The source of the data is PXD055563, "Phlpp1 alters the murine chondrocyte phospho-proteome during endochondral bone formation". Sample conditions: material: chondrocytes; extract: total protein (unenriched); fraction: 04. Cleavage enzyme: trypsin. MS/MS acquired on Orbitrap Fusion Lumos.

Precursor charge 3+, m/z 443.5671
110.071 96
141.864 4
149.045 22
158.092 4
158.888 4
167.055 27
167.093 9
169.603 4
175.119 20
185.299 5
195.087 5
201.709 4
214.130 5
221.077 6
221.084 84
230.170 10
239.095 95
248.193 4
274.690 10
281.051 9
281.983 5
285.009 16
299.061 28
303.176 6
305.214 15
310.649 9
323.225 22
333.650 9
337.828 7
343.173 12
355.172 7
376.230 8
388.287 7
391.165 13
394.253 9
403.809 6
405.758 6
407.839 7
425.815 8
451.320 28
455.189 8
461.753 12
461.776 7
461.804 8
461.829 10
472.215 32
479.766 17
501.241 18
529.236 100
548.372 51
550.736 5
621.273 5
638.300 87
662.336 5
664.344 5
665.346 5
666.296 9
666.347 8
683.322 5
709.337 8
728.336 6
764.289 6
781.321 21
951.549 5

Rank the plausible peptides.
RGEEGHDPK[TMTpro]
Certainty: 99%

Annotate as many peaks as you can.
110.071 imm. H, 214.130 b2, 274.690 y2²⁺, 305.214 tag ion, 333.650 b6²⁺, 343.173 b3, 391.165 b7²⁺, 451.320 y1, 455.189 b4-NH3, 472.215 b4, 501.241 a5, 529.236 b5, 548.372 y2, 638.300 a6, 666.296 b6, 764.289 b7-NH3, 781.321 b7

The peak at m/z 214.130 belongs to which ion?
Assignment for m/z 214.130: b2, i.e. the first 2 residues (RG), charge 1+.